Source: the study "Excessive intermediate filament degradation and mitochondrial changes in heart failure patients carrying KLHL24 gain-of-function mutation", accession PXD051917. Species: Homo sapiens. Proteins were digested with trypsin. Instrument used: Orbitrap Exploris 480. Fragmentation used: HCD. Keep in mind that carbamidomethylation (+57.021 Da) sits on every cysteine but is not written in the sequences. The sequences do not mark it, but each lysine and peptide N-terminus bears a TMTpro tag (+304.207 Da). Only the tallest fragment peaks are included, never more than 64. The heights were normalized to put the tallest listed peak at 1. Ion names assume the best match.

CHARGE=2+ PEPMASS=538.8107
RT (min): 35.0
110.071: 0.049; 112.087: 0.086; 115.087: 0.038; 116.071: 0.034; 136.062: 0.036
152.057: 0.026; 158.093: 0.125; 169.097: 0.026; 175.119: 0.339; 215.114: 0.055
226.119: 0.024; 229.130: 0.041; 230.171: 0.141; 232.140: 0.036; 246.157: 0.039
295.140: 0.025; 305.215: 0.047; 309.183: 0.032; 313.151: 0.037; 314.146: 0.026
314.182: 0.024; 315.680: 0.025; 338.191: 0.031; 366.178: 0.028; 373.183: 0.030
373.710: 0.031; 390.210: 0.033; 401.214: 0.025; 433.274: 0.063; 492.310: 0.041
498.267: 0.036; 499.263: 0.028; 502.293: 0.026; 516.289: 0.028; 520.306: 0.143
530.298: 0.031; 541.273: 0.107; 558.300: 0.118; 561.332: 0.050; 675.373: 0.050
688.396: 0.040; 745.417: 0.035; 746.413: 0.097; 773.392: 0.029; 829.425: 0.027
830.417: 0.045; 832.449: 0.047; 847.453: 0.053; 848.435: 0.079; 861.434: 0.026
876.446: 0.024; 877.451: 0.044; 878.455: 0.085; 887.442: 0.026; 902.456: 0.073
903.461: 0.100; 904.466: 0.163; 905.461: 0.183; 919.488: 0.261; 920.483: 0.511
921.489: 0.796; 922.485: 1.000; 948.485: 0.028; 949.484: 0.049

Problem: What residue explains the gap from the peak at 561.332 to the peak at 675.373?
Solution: The gap is 114.041, which matches asparagine (N), residue mass 114.043.

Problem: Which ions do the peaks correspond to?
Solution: y1 +R (175.119); y2 +G (232.140); y5 +NAV (516.289); b1 +Q (433.274); b2 +Q (561.332); b3 +N (675.373); b4 +A (746.413); y1-NH3 (158.093); y2-NH3 (215.114); y3-NH3 (314.182); y5-NH3 (499.263); prec-NH3^2 (530.298); imm R-NH3 (112.087); cleaved tag (305.215)

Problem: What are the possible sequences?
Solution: QQNAVGR (99%)
Probably mixed in: GGTPAGSAR/2 at m/z 539.30, with y2 (246.157); y4 (390.210); b3 (520.306); y6 (558.300); b5 (688.396); b6 (745.417); b7 (832.449)